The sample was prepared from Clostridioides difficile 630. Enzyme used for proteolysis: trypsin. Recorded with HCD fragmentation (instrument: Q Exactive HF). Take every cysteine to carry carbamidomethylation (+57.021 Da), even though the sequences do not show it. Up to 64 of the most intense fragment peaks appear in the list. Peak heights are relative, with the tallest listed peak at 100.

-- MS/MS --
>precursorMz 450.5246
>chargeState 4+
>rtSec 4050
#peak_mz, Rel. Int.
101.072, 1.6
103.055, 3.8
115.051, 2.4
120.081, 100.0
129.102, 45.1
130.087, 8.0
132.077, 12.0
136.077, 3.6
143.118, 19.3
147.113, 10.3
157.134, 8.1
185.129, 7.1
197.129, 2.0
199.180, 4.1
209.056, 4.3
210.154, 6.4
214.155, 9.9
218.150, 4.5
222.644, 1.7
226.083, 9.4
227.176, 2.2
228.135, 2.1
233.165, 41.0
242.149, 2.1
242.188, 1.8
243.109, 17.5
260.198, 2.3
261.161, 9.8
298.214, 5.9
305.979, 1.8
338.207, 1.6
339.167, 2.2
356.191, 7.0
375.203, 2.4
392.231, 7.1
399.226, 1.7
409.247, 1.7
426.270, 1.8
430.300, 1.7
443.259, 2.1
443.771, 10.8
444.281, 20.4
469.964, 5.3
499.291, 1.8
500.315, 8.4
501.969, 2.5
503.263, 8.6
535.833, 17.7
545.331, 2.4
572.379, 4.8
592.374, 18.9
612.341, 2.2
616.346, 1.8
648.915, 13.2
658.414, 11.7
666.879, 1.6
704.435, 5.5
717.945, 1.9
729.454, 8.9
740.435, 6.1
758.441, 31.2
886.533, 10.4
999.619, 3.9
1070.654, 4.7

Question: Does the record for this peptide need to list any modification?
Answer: None.

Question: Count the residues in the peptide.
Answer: 16 residues.

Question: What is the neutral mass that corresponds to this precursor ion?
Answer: A neutral mass of 1798.069 Da follows from (m/z − 1.00728) × 4.

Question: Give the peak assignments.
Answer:
- y1, 147.11
- y2, 260.20
- y4, 444.28
- y4²⁺, 222.64
- y5, 572.38
- y7, 758.44
- y8, 886.53
- y8²⁺, 443.77
- y9, 999.62
- y9²⁺, 500.32
- y10, 1070.65
- y10²⁺, 535.83
- y11²⁺, 592.37
- y12²⁺, 648.92
- b2, 261.16
- b3, 375.20
- b4, 503.26
- b5, 616.35
- y1-H2O, 129.10
- y1-NH3, 130.09
- y2-H2O, 242.19
- y4-H2O, 426.27
- y7-H2O, 740.44
- y13-NH3²⁺, 704.44
- a2, 233.17
- LA-CO internal, 157.13
- LA internal, 185.13
- LL-CO internal, 199.18
- QL-CO internal, 214.16
- LL internal, 227.18
- LN internal, 228.14
- QL internal, 242.15
- NQ internal, 243.11
- LLA internal, 298.21
- LNQ internal, 356.19
- KGEK internal, 443.26
- Q immonium, 101.07
- F immonium, 120.08

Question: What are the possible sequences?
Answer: FLNQLLALKGEKPSLK
Probability correct: 99%

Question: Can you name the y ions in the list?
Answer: y1, y2, y4, y5, y7, y8, y9, y10, y11 and y12.

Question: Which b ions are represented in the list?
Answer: b2, b3, b4 and b5.

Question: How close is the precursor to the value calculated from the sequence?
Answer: The calculated m/z is 450.5252, so the error is -1.3 ppm.